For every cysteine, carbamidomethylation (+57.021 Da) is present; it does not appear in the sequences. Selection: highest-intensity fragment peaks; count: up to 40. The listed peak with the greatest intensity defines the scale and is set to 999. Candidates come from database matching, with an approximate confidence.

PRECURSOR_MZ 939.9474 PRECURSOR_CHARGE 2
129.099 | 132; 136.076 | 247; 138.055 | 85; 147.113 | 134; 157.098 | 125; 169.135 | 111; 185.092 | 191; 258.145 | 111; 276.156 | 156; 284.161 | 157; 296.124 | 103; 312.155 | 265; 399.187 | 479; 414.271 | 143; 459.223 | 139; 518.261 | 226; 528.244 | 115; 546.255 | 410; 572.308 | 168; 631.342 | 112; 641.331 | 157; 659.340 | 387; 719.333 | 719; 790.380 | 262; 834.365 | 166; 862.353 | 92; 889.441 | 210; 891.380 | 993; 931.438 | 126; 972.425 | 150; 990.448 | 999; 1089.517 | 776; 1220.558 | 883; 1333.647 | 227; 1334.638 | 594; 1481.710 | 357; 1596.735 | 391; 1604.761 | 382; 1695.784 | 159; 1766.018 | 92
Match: SPVDFLMVVGDGRDDEK (0.99)
Precursor mass error: -1.4 ppm
Bond coverage: 12 of 16
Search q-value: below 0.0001
Neutral mass: 1877.880 Da
Fragment annotation:
y1+	147.113
a2+	157.098
b2+	185.092
y2-H2O+	258.145
y2+	276.156
b3+	284.161
PVD internal	312.155
b4+	399.187
PVDF internal	459.223
a5+	518.261
b5-H2O+	528.244
b5+	546.255
PVDFL internal	572.308
a6+	631.342
b6-H2O+	641.331
b6+	659.340
y6+	719.333
b7+	790.380
y7+	834.365
b8+	889.441
y8+	891.380
p-NH3++	931.438
y9+	990.448
y10+	1089.517
y11+	1220.558
y12+	1333.647

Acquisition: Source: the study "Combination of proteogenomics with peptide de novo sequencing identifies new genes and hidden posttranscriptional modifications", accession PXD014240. Sample organism: Sordaria macrospora. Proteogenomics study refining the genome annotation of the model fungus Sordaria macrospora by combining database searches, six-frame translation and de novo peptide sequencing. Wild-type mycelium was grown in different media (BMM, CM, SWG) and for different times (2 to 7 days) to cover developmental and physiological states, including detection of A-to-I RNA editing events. Sample details: strain: R19027 (wild type); genotype: wild type; genome: PRJNA391581; material: mycelium; time: 7 days; medium: BMM liquid medium; method: trypsin digestion, pH 8. The enzyme used for digestion was trypsin.